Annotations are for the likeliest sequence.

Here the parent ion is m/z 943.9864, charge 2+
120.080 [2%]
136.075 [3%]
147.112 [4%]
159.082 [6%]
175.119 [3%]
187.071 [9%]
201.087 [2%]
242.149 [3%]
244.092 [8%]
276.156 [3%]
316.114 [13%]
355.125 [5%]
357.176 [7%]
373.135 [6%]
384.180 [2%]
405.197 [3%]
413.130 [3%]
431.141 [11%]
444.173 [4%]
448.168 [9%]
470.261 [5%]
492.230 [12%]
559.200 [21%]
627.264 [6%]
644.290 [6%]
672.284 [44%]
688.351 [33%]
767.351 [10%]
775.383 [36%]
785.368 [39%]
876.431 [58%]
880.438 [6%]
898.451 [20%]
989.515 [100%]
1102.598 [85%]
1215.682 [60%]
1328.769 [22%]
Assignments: y1 = 147.112; y2 = 276.156; y3 = 405.197; y4 = 492.230; y6 = 688.351; y7 = 775.383; y8 = 876.431; y9 = 989.515; y10 = 1102.598; y11 = 1215.682; y12 = 1328.769; b2 = 187.071; b3 = 316.114; b4 = 431.141; b5 = 559.200; b6 = 672.284; b7 = 785.368; b8 = 898.451; b4-H2O = 413.130; b7-H2O = 767.351; b8-H2O = 880.438; a6 = 644.290; internal AE = 201.087; internal QL = 242.149; internal DQ = 244.092; internal EDQ-H2O = 355.125; internal DQL = 357.176; internal EDQ = 373.135; internal AEDQ = 444.173; internal DQLL = 470.261
What it could be: {"DAEDQLLIITSPVSEEK": 0.99}
Molecular formula: C81H135N19O32
Precursor error: +3.3 ppm
Backbone bonds with an ion: 14 of 16

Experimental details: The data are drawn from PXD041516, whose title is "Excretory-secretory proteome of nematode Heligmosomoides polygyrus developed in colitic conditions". Species of origin: Heligmosomoides polygyrus bakeri. Protein cleavage by trypsin. The peptides were measured on LTQ Orbitrap Elite.